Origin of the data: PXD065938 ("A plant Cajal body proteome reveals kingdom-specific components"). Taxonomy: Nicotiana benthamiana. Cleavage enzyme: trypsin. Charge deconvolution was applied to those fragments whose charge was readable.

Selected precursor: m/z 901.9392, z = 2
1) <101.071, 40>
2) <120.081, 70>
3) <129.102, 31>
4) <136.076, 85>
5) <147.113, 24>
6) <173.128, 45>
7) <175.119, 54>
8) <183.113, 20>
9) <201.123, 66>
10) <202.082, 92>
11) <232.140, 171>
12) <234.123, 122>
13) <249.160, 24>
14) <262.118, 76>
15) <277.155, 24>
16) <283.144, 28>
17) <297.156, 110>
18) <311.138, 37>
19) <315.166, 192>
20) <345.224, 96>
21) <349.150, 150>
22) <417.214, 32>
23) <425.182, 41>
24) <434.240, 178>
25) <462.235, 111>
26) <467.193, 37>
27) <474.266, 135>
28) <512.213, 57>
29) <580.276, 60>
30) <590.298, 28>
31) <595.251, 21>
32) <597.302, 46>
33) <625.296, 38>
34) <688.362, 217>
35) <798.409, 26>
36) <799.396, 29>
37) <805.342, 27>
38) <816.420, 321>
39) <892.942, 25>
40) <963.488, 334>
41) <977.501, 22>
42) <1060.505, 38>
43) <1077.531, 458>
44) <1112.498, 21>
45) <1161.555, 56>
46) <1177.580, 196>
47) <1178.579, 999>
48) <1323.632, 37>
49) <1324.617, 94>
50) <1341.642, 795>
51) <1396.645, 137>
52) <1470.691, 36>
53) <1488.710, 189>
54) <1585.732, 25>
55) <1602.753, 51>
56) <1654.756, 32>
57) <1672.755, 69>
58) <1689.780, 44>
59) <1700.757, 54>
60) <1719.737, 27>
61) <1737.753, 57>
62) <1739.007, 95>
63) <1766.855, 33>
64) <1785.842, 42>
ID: ISNFYTNFQVDEIGR
Conf.: confident
Monoisotopic mass: 1801.8635 Da | Matched intensity: 85% | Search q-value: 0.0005
Labelled peaks: 1178.579 [y10], 1341.642 [y11], 1077.531 [y9], 963.488 [y8], 816.420 [y7], 688.362 [y6], 315.166 [b3], 1488.710 [y12], 434.240 [a4], 232.140 [y2], 349.150 [SNF internal], 474.266 [y4], 234.123 [NF-CO internal], 462.235 [b4], 297.156 [b3-H2O], 345.224 [y3], 1324.617 [y11-NH3], 202.082 [SN internal], 136.076 [Imm-Y], 262.118 [NF internal], 120.081 [Imm-F], 1672.755 [y14-NH3], 201.123 [b2], 512.213 [SNFY internal], 1161.555 [y10-NH3], 175.119 [y1], 1602.753 [y13], 597.302 [a5], 173.128 [a2], 1689.780 [y14], 425.182 [NFY internal], 101.071 [Imm-Q], 1060.505 [y9-NH3], 625.296 [b5], 311.138 [FY internal], 1323.632 [y11-H2O], 1470.691 [y12-H2O], 799.396 [y7-NH3], 283.144 [FY-CO internal], 798.409 [y7-H2O], 1585.732 [y13-NH3], 183.113 [b2-H2O]